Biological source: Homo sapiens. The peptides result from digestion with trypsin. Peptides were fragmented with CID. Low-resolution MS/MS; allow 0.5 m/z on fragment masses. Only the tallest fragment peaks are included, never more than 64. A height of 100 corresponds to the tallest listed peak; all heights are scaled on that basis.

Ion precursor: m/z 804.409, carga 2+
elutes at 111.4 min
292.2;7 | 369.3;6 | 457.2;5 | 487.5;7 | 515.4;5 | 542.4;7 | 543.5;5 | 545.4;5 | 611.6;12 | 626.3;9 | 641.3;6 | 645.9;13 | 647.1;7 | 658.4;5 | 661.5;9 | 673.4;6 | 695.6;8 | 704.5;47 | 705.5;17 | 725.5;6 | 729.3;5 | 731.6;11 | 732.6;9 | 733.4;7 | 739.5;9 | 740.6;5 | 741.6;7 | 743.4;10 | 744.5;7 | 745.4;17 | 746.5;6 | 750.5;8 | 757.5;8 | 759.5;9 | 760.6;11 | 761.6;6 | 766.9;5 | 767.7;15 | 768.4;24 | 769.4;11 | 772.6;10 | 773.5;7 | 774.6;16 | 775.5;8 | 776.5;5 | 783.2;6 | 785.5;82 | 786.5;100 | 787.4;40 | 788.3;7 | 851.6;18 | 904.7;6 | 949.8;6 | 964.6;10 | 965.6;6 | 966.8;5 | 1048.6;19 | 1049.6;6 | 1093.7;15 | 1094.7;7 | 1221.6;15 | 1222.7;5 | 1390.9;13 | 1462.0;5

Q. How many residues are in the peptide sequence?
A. Its length is 15 residues.

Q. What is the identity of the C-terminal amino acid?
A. The residue is lysine (K).

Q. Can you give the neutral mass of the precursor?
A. (m/z − 1.00728) × 2 = 1606.803 Da.

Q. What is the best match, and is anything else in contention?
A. {"SISVQELM[+15.9949]GC[+57.0215]LGVAK": "very high"}

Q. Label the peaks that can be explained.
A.
704.5,y7
851.6,y8
705.5,y7 M+1
1093.7,y10
1221.6,y11
1390.9,b13
611.6,y11^2
964.6,y9
626.3,b6-H2O
739.5,b7-H2O
757.5,b7
487.5,y5
1094.7,y10 M+1
369.3,b4-H2O
965.6,y9 M+1
904.7,b8
515.4,b5
1222.7,y11 M+1
1462.0,b14

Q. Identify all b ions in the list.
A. b5, b7, b8, b13 and b14.

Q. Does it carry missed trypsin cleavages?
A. No site was missed.

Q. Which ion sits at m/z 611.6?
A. That peak, m/z 611.6, is y11^2: the last 11 residues (QELMGCLGVAK), charge 2+.